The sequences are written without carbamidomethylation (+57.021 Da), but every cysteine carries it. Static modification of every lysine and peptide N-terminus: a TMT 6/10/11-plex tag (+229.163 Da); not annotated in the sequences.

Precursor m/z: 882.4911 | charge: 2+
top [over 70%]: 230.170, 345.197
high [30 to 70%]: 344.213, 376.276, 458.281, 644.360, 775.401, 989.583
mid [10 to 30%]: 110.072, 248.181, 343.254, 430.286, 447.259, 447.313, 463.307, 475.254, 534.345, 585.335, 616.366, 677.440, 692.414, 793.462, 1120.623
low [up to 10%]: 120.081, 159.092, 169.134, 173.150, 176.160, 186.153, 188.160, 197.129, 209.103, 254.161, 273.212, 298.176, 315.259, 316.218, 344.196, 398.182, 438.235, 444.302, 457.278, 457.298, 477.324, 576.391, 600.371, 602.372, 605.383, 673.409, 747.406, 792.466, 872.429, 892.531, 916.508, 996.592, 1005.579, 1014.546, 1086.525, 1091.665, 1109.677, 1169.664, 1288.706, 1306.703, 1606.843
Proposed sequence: DIWMPVTSASAK (0.99)
Modified residues: only the fixed ones | Elemental formula: C74[13C]8H132N16[15N]2O22S | Calculated monoisotopic mass: 1762.9693 Da | Precursor error: -1.0 ppm | Intensity explained: 62% | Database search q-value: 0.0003 | Species: Mus musculus
Ions assigned: 159.092 is imm(W); 169.134 is internal PV-28; 197.129 is internal PV; 230.170 is tag ion; 298.176 is internal PVT; 345.197 is b1; 376.276 is y1; 430.286 is a2; 447.313 is y2; 458.281 is b2; 534.345 is y3; 605.383 is y4; 616.366 is a3; 644.360 is b3; 692.414 is y5; 747.406 is a4; 775.401 is b4; 793.462 is y6; 892.531 is y7; 989.583 is y8; 1120.623 is y9; 1306.703 is y10

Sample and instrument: The sample derives from Mus musculus. Experimental condition: strain: C57BL/6J; material: heart left ventricle. The digest was prepared with trypsin. Measured on Q Exactive (HCD).